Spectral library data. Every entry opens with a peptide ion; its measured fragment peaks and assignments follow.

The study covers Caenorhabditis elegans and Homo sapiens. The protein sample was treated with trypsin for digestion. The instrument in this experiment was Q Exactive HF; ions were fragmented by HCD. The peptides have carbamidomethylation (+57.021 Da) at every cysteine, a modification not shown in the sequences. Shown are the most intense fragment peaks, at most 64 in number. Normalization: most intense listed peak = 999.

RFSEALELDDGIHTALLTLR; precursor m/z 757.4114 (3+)
158.093 52 y1-NH3
171.113 60 int GI
175.119 310 y1
197.128 46 int LT-H2O
199.182 53
201.088 52 int EA
201.123 76 int LD-CO
211.144 56
215.140 96 int LT
229.118 61 int LD
239.114 169 int HT
243.133 63 int LE
271.176 56 y2-NH3
288.203 63 y2
300.157 100
308.170 55 int GIH
372.227 49 y3-NH3
389.253 106 y3
453.780 609 y8-H2O++
462.785 426 y8++
502.335 153 y4
520.252 92 b4
538.835 103 y10-H2O++
547.839 122 y10++
591.290 215 b5
596.349 78 y11-H2O++
605.357 90 y11++
615.419 209 y5
676.383 49 a6
686.457 559 y6
692.307 48
704.373 234 b6
742.362 106 b13++
743.501 54
745.738 74
751.407 172 precursor-H2O+++
769.496 60 y7-H2O
783.880 94 b14-H2O++
787.505 999 y7
792.885 99 b14++
797.496 74
805.411 116
819.401 87 b15-H2O++
828.414 57 b15++
833.416 414 b7
876.436 47 b16-NH3++
884.944 73 b16++
906.555 72 y8-H2O
924.565 559 y8
946.501 72 b8
947.484 61
1044.506 53 b9-NH3
1061.528 300 b9
1094.672 60 y10
1101.529 56
1159.532 56 b10-NH3
1176.554 434 b10
1209.709 46
1216.543 48 b11-NH3
1233.575 503 b11
1301.641 60
1318.665 426 a12
1324.721 66 y12
1346.660 361 b12
Confidence: confident

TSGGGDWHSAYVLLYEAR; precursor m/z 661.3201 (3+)
143.082 216
145.061 131 int SG
157.133 255
158.093 127 y1-NH3
159.092 999 W immonium
161.092 798 a2
169.134 127
171.077 157 b2-H2O
175.087 105
175.119 495 y1
176.107 130
183.113 93
185.128 244
185.165 290 int VL-CO
189.087 420 b2
199.181 102
201.088 144 int EA
201.123 323
213.160 227 int VL
215.139 98
217.136 220
221.129 131
225.098 110 int HS
228.098 132 b3-H2O
229.117 129
245.130 191
246.156 552 y2
286.139 175
287.098 97 int GGGD
324.146 137 int WH
358.214 94
375.199 185 y3
417.180 154
501.315 277
502.327 169
538.263 635 y4
582.243 158
607.360 231
610.237 140
651.349 562 y5
657.404 407
697.272 113
720.441 182
764.432 566 y6
778.432 161
779.433 211
804.478 234
805.475 381
807.484 199
835.469 164
863.499 249 y7
897.435 218 y16++
906.530 205
940.954 108 y17++
962.544 167
963.548 375
1018.396 91
1026.563 309 y8
1071.508 101
1094.558 305
1097.601 285 y9
1119.457 117 b11
1184.630 705 y10
1321.690 191 y11
Confidence: confident

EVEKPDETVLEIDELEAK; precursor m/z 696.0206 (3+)
147.113 660 y1
169.134 240
173.128 260
175.120 317
183.113 481
185.165 322 int VL-CO
186.088 236
187.108 161
187.145 222
197.129 406
199.181 452
201.123 880 a2
202.082 383
207.113 190
211.108 236 b2-H2O
213.087 190 int PD
213.160 270 int VL
215.139 722 int LE-CO
218.150 585 y2
227.103 208
227.175 322
229.118 811 b2
240.135 397 int EK-H2O
243.133 726 int LE
244.166 231
245.076 396 int DE
257.125 344
258.146 222 int EK
261.155 249
273.119 327
329.182 384 y3-H2O
340.150 248 b3-H2O
342.129 311 int PDE
342.202 688 int VLE
344.157 250
347.193 308 y3
358.161 575 b3
425.163 228
443.177 160 int PDET
453.107 229
460.277 353 y4
469.193 193
487.200 377 int EIDE
524.234 178
542.248 170 int PDETV
553.263 172
571.282 199
583.313 254 b5
588.331 258
589.324 359 y5
600.285 296
704.346 755 y6
742.342 161
809.371 162 b7-H2O
817.430 999 y7
892.409 370
910.411 531 b8-H2O
912.457 337
928.440 583
946.473 875 y8
976.454 315
1009.492 273 b9-H2O
1027.494 409 b9
1059.558 489 y9
Confidence: confident